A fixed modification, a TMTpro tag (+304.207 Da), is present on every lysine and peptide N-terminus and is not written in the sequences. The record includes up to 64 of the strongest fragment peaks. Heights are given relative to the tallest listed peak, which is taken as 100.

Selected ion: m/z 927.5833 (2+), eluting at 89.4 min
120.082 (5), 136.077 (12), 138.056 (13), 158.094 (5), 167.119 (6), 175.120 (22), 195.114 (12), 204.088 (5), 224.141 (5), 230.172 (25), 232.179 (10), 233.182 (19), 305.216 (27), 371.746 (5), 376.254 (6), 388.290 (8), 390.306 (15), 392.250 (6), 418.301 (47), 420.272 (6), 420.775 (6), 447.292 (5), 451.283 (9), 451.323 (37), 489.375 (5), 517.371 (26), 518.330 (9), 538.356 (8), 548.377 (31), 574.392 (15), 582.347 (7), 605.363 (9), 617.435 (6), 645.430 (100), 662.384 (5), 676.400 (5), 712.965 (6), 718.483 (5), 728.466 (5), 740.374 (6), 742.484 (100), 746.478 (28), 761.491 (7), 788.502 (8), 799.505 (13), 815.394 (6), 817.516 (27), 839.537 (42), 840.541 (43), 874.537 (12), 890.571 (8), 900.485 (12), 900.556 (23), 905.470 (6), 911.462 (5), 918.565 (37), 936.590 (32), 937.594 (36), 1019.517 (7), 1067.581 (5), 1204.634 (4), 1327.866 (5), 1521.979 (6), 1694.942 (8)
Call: LVGATATPPPPPK
P(correct): 90%
Mods: only the fixed ones; Chemical formula: C74[13C]14H146N16[15N]4O22; Explained intensity: 70%; Bond coverage: 11 of 12; Protein's organism: Mus musculus; Observed mass: 1853.152 Da; Order not shown by the fragments: none
Peak annotations:
120.082 5 n/a
136.077 12 n/a
138.056 13 n/a
158.094 5 n/a
167.119 6 PP-CO internal
175.120 22 n/a
195.114 12 PP internal
204.088 5 n/a
224.141 5 n/a
230.172 25 n/a
232.179 10 n/a
233.182 19 n/a
305.216 27 tag ion
371.746 5 n/a
376.254 6 n/a
388.290 8 n/a
390.306 15 a1
392.250 6 n/a
418.301 47 b1
420.272 6 n/a
420.775 6 n/a
447.292 5 n/a
451.283 9 n/a
451.323 37 y1
489.375 5 a2
517.371 26 b2
518.330 9 n/a
538.356 8 n/a
548.377 31 y2
574.392 15 b3
582.347 7 n/a
605.363 9 y9++
617.435 6 a4
645.430 100 b4
662.384 5 n/a
676.400 5 n/a
712.965 6 n/a
718.483 5 a5
728.466 5 b5-H2O
740.374 6 n/a
742.484 100 y4
746.478 28 b5
761.491 7 n/a
788.502 8 n/a
799.505 13 b6-H2O
815.394 6 n/a
817.516 27 b6
839.537 42 y5
840.541 43 y5 M+1
874.537 12 n/a
890.571 8 a7
900.485 12 n/a
900.556 23 b7-H2O
905.470 6 n/a
911.462 5 n/a
918.565 37 b7
936.590 32 y6
937.594 36 y6 M+1
1019.517 7 n/a
1067.581 5 n/a
1204.634 4 n/a
1327.866 5 n/a
1521.979 6 n/a
1694.942 8 n/a

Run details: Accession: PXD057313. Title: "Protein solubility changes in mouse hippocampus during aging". The sample was sourced from Mus musculus. Conditions of this sample: run type: fraction series; material: hippocampus; fraction: 13. The proteins underwent trypsin digestion. The fragmentation method was HCD, and the measurements were made on Orbitrap Exploris 480.